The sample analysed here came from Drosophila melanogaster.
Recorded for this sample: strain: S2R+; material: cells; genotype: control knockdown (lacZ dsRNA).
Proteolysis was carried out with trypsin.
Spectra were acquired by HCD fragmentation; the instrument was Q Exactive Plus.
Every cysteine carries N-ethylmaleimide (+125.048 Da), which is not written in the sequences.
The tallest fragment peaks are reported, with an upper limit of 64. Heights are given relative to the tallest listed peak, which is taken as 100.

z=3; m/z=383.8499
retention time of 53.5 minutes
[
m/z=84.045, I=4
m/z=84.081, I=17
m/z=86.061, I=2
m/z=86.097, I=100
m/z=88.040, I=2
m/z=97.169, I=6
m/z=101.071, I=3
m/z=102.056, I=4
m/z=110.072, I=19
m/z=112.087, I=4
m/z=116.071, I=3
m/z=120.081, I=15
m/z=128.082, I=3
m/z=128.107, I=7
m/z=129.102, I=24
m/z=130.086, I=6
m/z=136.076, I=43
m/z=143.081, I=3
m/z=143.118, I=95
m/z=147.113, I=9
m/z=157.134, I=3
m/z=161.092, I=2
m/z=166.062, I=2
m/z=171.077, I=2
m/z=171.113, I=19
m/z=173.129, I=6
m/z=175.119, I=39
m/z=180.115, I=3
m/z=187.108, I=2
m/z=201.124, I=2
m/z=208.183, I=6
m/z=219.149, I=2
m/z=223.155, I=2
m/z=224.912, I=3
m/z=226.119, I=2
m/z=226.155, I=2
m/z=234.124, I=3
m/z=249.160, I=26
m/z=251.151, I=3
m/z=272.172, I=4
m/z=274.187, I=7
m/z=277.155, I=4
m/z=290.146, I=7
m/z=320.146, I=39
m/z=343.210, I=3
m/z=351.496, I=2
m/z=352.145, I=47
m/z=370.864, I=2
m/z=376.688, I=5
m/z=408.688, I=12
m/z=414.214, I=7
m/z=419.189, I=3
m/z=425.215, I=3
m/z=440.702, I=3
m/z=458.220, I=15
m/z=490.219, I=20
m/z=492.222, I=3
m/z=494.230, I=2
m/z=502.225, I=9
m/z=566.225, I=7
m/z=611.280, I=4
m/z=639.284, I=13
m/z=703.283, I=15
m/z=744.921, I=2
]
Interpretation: GLYIHM[Oxidation]EDR
Certainty: 0.99
Modified residues: oxidation on M6; Elemental formula: C49H76N14O16S; Error: -0.5 ppm; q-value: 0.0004; Source protein: Zinc finger FYVE domain-containing protein (Sara, Q960V6); Residues: 1036-1044; Organism: Drosophila melanogaster
Matched peaks:
84.045	E-18 immonium
86.097	L/I immonium
88.040	D immonium
102.056	E immonium
110.072	H immonium
112.087	R-17 immonium
136.076	Y immonium
143.118	a2
171.113	b2
175.119	y1
223.155	int. IH-28
249.160	int. LY-28
251.151	int. IH
277.155	int. LY
290.146	y2
320.146	y5-64(2+)
352.145	y5(2+)
376.688	y6-64(2+)
408.688	y6(2+)
414.214	int. YIH
419.189	y3
458.220	y7-64(2+)
490.219	y7(2+)
502.225	y4-64
566.225	y4
639.284	y5-64
703.283	y5